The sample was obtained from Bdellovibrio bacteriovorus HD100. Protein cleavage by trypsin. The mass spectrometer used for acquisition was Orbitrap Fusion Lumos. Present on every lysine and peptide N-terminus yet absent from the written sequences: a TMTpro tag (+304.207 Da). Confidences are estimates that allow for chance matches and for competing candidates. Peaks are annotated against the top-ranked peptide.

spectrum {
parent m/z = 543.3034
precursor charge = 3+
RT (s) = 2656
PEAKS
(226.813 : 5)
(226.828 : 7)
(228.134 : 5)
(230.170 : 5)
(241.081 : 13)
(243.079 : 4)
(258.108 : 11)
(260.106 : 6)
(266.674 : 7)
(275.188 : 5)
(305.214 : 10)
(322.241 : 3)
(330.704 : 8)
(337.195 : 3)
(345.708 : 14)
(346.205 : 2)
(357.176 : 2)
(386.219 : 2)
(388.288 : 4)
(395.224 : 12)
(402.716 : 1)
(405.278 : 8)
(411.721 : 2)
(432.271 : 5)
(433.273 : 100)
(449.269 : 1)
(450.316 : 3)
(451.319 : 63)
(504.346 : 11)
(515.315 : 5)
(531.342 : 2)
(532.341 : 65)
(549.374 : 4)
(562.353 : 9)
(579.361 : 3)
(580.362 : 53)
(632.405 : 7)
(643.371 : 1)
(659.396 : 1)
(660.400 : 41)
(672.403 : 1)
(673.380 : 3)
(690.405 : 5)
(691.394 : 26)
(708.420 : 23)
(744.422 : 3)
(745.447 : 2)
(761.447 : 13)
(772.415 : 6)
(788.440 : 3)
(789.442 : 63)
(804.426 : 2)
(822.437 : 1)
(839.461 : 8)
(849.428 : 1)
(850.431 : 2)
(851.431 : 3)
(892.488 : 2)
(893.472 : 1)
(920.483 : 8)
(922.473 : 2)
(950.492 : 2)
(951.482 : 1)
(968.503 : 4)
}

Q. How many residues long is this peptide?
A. Number of residues: 8.

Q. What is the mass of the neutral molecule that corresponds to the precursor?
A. The value is 1626.888 Da, the product of (m/z − 1.00728) and 3.

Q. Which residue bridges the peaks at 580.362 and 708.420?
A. The residue mass of glutamine (Q) is 128.059, which matches the gap of 128.058.

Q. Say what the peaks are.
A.
* 451.32 = y1
* 580.36 = y2
* 708.42 = y3
* 839.46 = y4
* 968.50 = y5
* 433.27 = b1
* 532.34 = b2
* 660.40 = b3
* 789.44 = b4
* 920.48 = b5
* 562.35 = y2-H2O
* 690.41 = y3-H2O
* 691.39 = y3-NH3
* 345.71 = y3-H2O^2
* 822.44 = y4-NH3
* 411.72 = y4-NH3^2
* 950.49 = y5-H2O
* 951.48 = y5-NH3
* 515.32 = b2-NH3
* 643.37 = b3-NH3
* 772.42 = b4-NH3
* 405.28 = a1
* 504.35 = a2
* 632.41 = a3
* 761.45 = a4
* 892.49 = a5
* 228.13 = internal VQ
* 258.11 = internal QE
* 260.11 = internal MQ
* 357.18 = internal VQE
* 305.21 = tag ion

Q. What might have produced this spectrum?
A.
* QVQEMQEK, probability 99%

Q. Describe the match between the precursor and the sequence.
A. Taking 543.3038 as the calculated m/z, the error equals -0.8 ppm.

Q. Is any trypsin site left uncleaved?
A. None were missed.

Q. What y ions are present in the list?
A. y1, y2, y3, y4 and y5.

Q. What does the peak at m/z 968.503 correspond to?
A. The ion observed at m/z 968.503 is y5. It represents the last 5 residues (EMQEK), charge 1+.